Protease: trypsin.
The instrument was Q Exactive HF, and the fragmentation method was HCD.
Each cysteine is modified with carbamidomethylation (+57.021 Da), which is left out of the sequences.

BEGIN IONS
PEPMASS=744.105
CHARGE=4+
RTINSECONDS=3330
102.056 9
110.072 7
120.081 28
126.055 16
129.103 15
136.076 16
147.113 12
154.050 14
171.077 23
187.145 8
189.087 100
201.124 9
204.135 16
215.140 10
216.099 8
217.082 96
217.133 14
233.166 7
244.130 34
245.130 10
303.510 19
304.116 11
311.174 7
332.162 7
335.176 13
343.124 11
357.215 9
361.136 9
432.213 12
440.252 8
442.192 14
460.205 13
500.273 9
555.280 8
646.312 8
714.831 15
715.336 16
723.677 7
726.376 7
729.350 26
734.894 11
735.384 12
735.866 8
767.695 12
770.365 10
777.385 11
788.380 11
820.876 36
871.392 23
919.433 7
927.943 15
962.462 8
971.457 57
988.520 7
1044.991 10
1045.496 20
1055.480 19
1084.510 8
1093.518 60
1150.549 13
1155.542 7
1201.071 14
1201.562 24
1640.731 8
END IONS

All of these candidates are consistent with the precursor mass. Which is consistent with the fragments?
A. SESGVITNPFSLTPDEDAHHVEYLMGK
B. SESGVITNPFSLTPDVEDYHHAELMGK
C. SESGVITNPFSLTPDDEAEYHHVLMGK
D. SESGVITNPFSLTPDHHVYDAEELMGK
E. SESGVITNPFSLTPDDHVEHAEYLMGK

Answer: D

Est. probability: 99%
Peak assignments: y1 at 147.113 | y2 at 204.135 | y3 at 335.176 | y7 at 777.385 | y9 at 1055.480 | y11++ at 646.312 | y12++ at 714.831 | y14 at 1640.731 | y14++ at 820.876 | y15++ at 871.392 | y16++ at 927.943 | y17++ at 971.457 | y18++ at 1044.991 | y19++ at 1093.518 | y19+++ at 729.350 | y20++ at 1150.549 | y21++ at 1201.071 | b2 at 217.082 | b3 at 304.116 | b4 at 361.136 | b5 at 460.205 | b8 at 788.380 | y1-H2O at 129.103 | y16-NH3++ at 919.433 | y17-H2O++ at 962.462 | y19-H2O++ at 1084.510 | b4-H2O at 343.124 | b5-H2O at 442.192 | b6-H2O at 555.280 | b8-H2O at 770.365 | a2 at 189.087 | a5 at 432.213 | internal-IT-CO at 187.145 | internal-SL at 201.124 | internal-IT at 215.140 | internal-TN at 216.099 | internal-PF-CO at 217.133 | internal-SGV at 244.130 | internal-PF at 245.130 | internal-PFS at 332.162 | internal-SGVI at 357.215 | Imm-E at 102.056 | Imm-H at 110.072 | Imm-F at 120.081 | Imm-Y at 136.076 | y12++ 13C at 715.336 | y18++ 13C at 1045.496 | y21++ 13C at 1201.562